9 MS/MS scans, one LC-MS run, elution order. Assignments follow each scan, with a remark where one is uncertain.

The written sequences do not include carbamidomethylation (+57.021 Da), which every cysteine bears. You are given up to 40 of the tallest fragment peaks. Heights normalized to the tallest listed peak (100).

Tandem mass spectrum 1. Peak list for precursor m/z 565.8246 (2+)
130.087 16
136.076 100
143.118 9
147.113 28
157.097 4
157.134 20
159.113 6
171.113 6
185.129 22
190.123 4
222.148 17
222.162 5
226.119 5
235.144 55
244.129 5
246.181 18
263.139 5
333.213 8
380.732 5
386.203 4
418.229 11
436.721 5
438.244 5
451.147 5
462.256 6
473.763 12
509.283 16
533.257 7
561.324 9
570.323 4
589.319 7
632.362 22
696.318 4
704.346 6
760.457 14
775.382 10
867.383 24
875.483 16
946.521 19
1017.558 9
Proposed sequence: LAADKAVESVK (confident)
Fragment assignments:
  147.113 y1
  246.181 y2
  333.213 y3
  462.256 y4
  561.324 y5
  632.362 y6
  760.457 y7
  380.732 y7++
  875.483 y8
  438.244 y8++
  946.521 y9
  473.763 y9++
  1017.558 y10
  509.283 y10++
  185.129 b2
  570.323 b6
  130.087 y1-NH3
  157.134 a2
  143.118 int. AV-CO
  171.113 int. AV
  244.129 int. DK
  386.203 int. AADK

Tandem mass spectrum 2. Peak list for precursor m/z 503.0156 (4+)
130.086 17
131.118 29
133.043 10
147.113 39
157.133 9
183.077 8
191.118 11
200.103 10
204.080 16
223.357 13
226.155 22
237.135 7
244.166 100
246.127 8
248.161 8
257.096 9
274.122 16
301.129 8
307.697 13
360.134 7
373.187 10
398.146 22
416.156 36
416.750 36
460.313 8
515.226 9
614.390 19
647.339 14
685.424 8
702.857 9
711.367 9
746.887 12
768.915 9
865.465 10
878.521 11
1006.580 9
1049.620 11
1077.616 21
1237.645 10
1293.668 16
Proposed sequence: LCAQAAGRPVNIVHYDPK (possible)
Fragment assignments:
  147.113 y1
  244.166 y2
  768.915 y14++
  274.122 b2
  130.086 y1-NH3
  226.155 y2-H2O
  246.127 a2
  200.103 int. AAG
  360.134 int. CAQ
  416.156 int. HYD
  515.226 int. VHYD
  133.043 C(cam) immonium

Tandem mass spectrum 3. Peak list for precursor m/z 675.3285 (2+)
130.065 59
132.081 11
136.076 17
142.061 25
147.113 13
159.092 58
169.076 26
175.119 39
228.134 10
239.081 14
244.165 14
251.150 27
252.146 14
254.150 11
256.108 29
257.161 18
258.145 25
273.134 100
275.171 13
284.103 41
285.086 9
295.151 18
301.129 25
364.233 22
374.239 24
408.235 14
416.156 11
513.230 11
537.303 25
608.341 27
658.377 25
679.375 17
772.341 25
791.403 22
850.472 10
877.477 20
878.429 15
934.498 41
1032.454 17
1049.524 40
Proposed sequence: NWDGPTAAYVQK (confident)
Fragment assignments:
  147.113 y1
  275.171 y2
  374.239 y3
  537.303 y4
  608.341 y5
  679.375 y6
  877.477 y8
  934.498 y9
  1049.524 y10
  301.129 b2
  416.156 b3
  257.161 y2-H2O
  258.145 y2-NH3
  284.103 b2-NH3
  273.134 a2
  228.134 int. VQ
  136.076 Y immonium
  159.092 W immonium

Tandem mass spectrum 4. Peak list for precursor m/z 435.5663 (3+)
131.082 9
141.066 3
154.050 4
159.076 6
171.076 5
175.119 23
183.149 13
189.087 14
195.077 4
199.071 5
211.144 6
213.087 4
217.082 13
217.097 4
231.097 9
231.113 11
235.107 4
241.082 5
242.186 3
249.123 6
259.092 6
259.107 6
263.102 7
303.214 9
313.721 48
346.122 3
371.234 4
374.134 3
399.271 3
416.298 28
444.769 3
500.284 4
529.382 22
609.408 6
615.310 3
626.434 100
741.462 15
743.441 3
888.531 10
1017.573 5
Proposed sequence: ASEEFDPLLKR (confident)
Fragment assignments:
  175.119 y1
  303.214 y2
  416.298 y3
  529.382 y4
  626.434 y5
  313.721 y5++
  741.462 y6
  371.234 y6++
  888.531 y7
  444.769 y7++
  1017.573 y8
  159.076 b2
  399.271 y3-NH3
  609.408 y5-NH3
  500.284 y8-H2O++
  141.066 b2-H2O
  131.082 a2
  183.149 int. PL-CO
  189.087 int. SE-CO
  199.071 int. SE-H2O
  211.144 int. PL
  213.087 int. DP
  217.082 int. SE
  231.097 int. EE-CO
  235.107 int. FD-CO
  241.082 int. EE-H2O
  242.186 int. LK
  259.092 int. EE
  263.102 int. FD
  346.122 int. SEE

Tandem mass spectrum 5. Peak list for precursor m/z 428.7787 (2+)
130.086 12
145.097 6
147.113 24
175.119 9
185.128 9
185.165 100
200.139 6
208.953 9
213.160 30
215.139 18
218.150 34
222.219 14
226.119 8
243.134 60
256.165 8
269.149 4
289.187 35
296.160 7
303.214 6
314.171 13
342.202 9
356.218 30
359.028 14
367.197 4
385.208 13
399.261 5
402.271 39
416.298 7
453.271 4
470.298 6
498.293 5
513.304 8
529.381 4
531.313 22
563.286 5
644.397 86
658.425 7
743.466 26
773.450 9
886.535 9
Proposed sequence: IVLELAAK (confident)
Fragment assignments:
  147.113 y1
  218.150 y2
  289.187 y3
  402.271 y4
  531.313 y5
  644.397 y6
  743.466 y7
  213.160 b2
  130.086 y1-NH3
  200.139 y2-H2O
  513.304 y5-H2O
  185.165 a2
  185.128 int. LA
  215.139 int. LE-CO
  243.134 int. LE
  256.165 int. LAA
  296.160 int. ELA-H2O
  314.171 int. ELA
  342.202 int. VLE
  356.218 int. LEL
  385.208 int. ELAA

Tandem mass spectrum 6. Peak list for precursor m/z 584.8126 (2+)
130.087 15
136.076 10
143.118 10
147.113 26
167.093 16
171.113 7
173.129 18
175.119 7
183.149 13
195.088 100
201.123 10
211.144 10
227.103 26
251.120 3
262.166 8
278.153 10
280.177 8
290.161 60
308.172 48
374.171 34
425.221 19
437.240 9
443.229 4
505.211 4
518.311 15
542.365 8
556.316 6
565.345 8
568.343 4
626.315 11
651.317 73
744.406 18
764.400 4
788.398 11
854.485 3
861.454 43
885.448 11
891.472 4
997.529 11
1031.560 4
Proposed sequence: HGIPLPEFMK (confident)
Fragment assignments:
  147.113 y1
  278.153 y2
  425.221 y3
  651.317 y5
  764.400 y6
  861.454 y7
  1031.560 y9
  195.088 b2
  308.172 b3
  518.311 b5
  744.406 b7
  891.472 b8
  130.087 y1-NH3
  290.161 b3-H2O
  167.093 a2
  280.177 a3
  143.118 int. GI-CO
  171.113 int. GI
  183.149 int. IP-CO
  211.144 int. IP
  227.103 int. PE
  374.171 int. PEF
  437.240 int. PLPE
  505.211 int. PEFM

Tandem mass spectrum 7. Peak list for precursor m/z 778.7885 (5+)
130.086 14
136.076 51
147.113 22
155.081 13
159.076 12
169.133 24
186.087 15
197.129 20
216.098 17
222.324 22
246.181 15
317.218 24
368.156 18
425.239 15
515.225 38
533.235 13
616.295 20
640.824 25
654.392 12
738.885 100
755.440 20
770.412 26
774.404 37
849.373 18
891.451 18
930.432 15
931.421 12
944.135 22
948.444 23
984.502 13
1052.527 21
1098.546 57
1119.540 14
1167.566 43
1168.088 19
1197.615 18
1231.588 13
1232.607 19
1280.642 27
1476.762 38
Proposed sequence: EAANFTSQVIIMNHPGQIGNGYAPVLDCHTSHIAVK (probable)
Fragment assignments:
  147.113 y1
  246.181 y2
  317.218 y3
  654.392 y6
  755.440 y7
  1052.527 y9
  1167.566 y10
  1280.642 y11
  640.824 y11++
  1476.762 y13
  738.885 y13++
  774.404 y14++
  533.235 b5
  849.373 b8
  948.444 b9
  130.086 y1-NH3
  368.156 b4-H2O
  515.225 b5-H2O
  930.432 b9-H2O
  931.421 b9-NH3
  155.081 int. PG
  169.133 int. PV-CO
  186.087 int. AN
  197.129 int. PV
  216.098 int. SQ
  425.239 int. PVLD
  136.076 Y immonium

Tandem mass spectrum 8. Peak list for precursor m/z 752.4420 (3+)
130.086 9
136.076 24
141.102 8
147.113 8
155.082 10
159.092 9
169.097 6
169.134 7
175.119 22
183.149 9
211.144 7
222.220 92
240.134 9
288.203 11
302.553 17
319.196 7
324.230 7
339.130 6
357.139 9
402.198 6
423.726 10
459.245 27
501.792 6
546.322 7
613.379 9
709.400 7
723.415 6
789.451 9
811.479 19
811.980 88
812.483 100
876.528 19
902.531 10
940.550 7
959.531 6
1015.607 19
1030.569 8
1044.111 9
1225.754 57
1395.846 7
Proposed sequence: APGSLSPLHGIPILLKDNIATK (confident)
Fragment assignments:
  147.113 y1
  319.196 y3
  546.322 y5
  789.451 y7
  902.531 y8
  1015.607 y9
  1225.754 y11
  613.379 y11++
  1395.846 y13
  1044.111 y20++
  169.097 b2
  723.415 b8
  459.245 b10++
  1030.569 b11
  130.086 y1-NH3
  141.102 a2
  324.230 int. IPI

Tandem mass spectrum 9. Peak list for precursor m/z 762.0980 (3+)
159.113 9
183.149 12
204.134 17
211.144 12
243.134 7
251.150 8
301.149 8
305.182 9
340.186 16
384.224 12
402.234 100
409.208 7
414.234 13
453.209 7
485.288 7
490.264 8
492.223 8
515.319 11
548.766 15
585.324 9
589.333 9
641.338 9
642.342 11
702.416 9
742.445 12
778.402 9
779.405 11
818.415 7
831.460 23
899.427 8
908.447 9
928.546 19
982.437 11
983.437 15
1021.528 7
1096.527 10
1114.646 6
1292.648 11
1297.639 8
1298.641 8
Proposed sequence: VFKDVIEPLESVSVNLIPTGK (confident)
Fragment assignments:
  204.134 y2
  305.182 y3
  402.234 y4
  515.319 y5
  742.445 y7
  928.546 y9
  1114.646 y11
  490.264 b4
  589.333 b5
  702.416 b6
  831.460 b7
  384.224 y4-H2O
  183.149 int. PL-CO
  211.144 int. PL
  243.134 int. IE
  301.149 int. SVN
  340.186 int. IEP
  414.234 int. SVNL

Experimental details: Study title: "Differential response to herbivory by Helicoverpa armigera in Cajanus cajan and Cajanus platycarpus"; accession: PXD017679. Biological source: Cajanus cajan. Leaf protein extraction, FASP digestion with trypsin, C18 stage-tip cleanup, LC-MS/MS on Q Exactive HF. Experimental condition: material: leaf. Protease used: trypsin. Tandem mass spectra were obtained on Q Exactive HF.